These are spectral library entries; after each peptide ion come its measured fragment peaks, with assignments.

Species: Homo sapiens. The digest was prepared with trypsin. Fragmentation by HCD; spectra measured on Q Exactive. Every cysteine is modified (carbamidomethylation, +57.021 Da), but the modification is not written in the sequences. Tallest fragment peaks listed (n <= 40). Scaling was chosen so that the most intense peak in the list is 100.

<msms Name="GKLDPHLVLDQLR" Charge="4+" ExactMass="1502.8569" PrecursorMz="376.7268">
<Mz>110.072 120.082 129.104 143.119 147.114 158.093 175.121 186.124 191.558 199.631 227.366 229.116 235.121 288.207 300.932 302.689 323.022 323.208 324.680 348.204 358.072 359.066 367.224 381.223 399.239 414.242 415.254 416.261 430.757 447.273 478.800 496.257 506.313 506.762 507.321 531.299 648.353 761.442</Mz>
<ab>24 55 77 29 26 22 100 20 12 17 11 15 46 62 18 38 24 12 49 15 44 21 17 71 49 57 13 25 25 28 12 29 14 13 15 21 33 21</ab>
<label>"imm H" "" "" "" "" "y1-NH3" "y1" "b2" "" "" "" "" "internal PH" "y2" "" "" "" "" "b6++" "internal PHL" "" "" "" "b7++" "y3-NH3" "b4" "" "y3" "b8++" "internal PHLV" "" "" "" "" "" "y4" "b6" "b7"</label>
</msms>
Probability correct: 99%

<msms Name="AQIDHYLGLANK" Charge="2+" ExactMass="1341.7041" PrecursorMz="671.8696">
<Mz>110.073 120.082 129.104 130.088 147.114 183.079 200.105 226.121 233.169 244.132 244.172 261.160 332.197 458.259 502.306 537.289 565.279 572.320 615.395 627.842 654.359 699.358 700.351 728.345 770.399 778.455 779.472 827.429 841.434 876.961 877.477 898.456 915.515 950.518 1011.540 1030.543 1031.530 1082.569 1143.644 1144.608</Mz>
<ab>17 19 98 19 39 25 100 27 18 13 12 58 23 16 22 11 19 13 18 9 16 11 15 24 12 20 9 14 20 17 8 28 18 8 22 24 14 17 18 13</ab>
<label>"imm H" "" "y1-H2O" "y1-NH3" "y1" "b2-NH3" "b2" "" "" "y2-NH3" "" "y2" "y3" "y8++" "y5" "" "b5" "y10++" "y6" "y11-NH3++" "" "" "a6" "b6" "" "y7" "" "" "b7" "" "" "b8" "y8" "" "b9" "y9" "" "b10" "" ""</label>
</msms>
Probability correct: 99%

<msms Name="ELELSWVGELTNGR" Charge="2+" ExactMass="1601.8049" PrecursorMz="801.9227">
<Mz>120.082 129.104 136.078 147.115 159.094 175.121 197.130 198.090 201.125 215.142 225.126 235.110 243.135 263.106 354.172 372.181 560.314 562.297 619.321 689.342 697.437 698.456 699.430 720.364 746.385 748.950 784.415 845.462 846.448 849.411 920.511 924.602 1031.541 1118.573 1119.545 1231.641 1232.609 1298.801 1299.800 1360.672</Mz>
<ab>51 56 26 26 13 16 13 34 13 31 19 15 36 16 17 33 14 13 18 14 21 31 15 21 100 12 14 59 21 15 13 13 46 62 29 27 13 12 17 13</ab>
<label>"" "" "" "" "imm W" "y1" "" "" "internal LS" "a2" "b2-H2O" "" "b2" "" "b3-H2O" "b3" "y5" "" "" "" "" "" "" "" "y7" "" "" "y8" "" "" "" "" "y9" "y10" "" "y11" "" "" "" "y12"</label>
</msms>
Probability correct: 99%